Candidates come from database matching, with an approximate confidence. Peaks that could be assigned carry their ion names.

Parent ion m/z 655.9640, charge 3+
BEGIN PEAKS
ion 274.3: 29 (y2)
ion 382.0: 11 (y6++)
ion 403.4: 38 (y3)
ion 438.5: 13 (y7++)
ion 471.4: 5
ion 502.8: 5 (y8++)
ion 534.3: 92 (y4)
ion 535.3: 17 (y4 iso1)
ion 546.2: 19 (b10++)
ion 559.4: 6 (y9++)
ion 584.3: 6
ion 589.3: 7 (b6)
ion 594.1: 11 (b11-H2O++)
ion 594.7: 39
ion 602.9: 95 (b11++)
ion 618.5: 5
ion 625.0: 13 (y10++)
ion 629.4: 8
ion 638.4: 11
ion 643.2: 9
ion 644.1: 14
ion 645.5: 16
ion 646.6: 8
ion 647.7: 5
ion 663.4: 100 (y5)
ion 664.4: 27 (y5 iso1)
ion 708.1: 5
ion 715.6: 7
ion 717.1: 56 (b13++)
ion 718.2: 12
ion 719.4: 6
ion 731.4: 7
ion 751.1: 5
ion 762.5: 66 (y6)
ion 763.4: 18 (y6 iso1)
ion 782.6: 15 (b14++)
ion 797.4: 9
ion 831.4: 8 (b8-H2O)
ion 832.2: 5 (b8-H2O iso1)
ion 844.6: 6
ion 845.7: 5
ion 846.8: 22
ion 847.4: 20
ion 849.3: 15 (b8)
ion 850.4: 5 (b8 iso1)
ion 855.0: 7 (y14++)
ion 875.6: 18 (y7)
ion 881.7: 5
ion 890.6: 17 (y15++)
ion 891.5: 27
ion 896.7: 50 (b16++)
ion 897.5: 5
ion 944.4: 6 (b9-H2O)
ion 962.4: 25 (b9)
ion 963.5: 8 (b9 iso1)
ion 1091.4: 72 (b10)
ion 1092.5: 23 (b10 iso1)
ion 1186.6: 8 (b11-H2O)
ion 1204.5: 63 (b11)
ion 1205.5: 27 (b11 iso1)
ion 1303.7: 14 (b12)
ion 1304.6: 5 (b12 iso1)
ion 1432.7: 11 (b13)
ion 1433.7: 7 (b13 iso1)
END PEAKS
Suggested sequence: ADASDEEMLELVEMEVR (99%)
Molecular formula: C80H132N20O33S2
Error: -0.3 ppm
Share of listed intensity explained: 79%
Bonds covered: 13 of 16
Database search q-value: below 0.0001
Precursor neutral mass: 1964.870 Da
Order not fixed by the main ion series: A1-D2, S4-E6

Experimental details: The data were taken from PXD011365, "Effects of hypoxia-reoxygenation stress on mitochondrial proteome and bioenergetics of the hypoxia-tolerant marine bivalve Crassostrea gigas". The specimen is from Magallana gigas. Recorded for this sample: material: gill mitochondria; extract: phosphoprotein-enriched mitochondrial proteins. The enzyme used for digestion was trypsin. Low-resolution MS/MS; allow 0.5 m/z on fragment masses.